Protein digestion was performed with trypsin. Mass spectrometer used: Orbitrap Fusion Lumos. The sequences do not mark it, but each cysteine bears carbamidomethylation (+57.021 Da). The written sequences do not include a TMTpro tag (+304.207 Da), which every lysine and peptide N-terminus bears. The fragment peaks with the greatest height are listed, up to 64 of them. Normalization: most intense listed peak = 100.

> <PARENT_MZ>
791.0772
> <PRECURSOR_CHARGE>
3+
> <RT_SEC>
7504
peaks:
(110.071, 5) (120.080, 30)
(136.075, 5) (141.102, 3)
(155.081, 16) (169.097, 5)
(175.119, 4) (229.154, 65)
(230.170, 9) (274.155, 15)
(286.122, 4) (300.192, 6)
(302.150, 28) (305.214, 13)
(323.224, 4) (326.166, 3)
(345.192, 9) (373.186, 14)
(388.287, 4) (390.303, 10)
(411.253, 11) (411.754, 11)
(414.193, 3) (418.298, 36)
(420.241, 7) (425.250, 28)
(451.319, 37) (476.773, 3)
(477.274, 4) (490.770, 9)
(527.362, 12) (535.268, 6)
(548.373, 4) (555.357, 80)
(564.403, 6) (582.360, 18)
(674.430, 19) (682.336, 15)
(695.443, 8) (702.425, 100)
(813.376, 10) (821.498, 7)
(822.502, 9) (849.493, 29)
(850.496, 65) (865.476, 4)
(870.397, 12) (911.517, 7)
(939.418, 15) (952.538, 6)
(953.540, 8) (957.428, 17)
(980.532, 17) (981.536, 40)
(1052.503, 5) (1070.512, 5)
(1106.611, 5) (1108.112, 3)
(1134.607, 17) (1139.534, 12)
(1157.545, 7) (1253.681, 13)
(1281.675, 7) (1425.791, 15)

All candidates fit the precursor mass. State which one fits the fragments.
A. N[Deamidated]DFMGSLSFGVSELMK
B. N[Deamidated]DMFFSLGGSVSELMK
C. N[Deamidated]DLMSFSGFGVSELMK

Answer A: N[Deamidated]DFMGSLSFGVSELMK. Number of matched b and y ions: 12 for A, 7 for B and 7 for C.

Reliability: almost certain
Peak assignments:
imm(F)	120.080
whole tag	305.214
b1	420.241
y1	451.319
b2	535.268
y2	582.360
b3	682.336
y3	695.443
b4	813.376
b5	870.397
y5	911.517
b6-18	939.418
b6	957.428
b7-18	1052.503
b7	1070.512
b8-18	1139.534
b8	1157.545